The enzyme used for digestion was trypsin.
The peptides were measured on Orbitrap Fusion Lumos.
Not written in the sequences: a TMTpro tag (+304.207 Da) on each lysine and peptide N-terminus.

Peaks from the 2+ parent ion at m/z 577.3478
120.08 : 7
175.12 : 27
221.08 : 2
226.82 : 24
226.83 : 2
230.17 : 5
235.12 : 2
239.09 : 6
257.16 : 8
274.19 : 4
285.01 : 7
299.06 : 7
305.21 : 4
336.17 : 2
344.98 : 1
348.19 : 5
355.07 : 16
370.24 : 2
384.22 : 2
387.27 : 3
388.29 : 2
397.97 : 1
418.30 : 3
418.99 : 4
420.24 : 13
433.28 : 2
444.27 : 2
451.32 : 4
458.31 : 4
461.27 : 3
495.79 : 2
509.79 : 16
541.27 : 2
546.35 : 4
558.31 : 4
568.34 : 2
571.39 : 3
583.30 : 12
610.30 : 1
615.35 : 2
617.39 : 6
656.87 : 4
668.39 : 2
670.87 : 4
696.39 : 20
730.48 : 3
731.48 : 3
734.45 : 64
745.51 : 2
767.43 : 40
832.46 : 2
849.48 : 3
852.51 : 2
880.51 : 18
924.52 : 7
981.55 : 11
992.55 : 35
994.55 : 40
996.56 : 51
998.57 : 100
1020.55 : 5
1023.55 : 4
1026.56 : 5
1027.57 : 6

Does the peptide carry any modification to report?
None to report.

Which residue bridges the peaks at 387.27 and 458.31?
The observed gap, 71.04, agrees with the residue mass of alanine (A), 71.04.

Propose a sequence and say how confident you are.
DYLALVR
Assignment confidence: very strong, 99%

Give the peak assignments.
y1 175.12, y2 274.19, y3 387.27, y4 458.31, y5 571.39, y6 734.45, b1 420.24, b2 583.30, b3 696.39, b4 767.43, b5 880.51, y2-NH3 257.16, y3-NH3 370.24, a3 668.39, a5 852.51, p-H2O^2 568.34, int. YLA 348.19, int. YLAL 461.27, intact tag 305.21

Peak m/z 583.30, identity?
m/z 583.30 is assigned as b2, that is, the first 2 residues (DY), charge 1+.

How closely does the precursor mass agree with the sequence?
With a calculated m/z of 577.3487, the error comes to -1.5 ppm.

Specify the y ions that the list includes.
y1, y2, y3, y4, y5 and y6.

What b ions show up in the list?
b1, b2, b3, b4 and b5.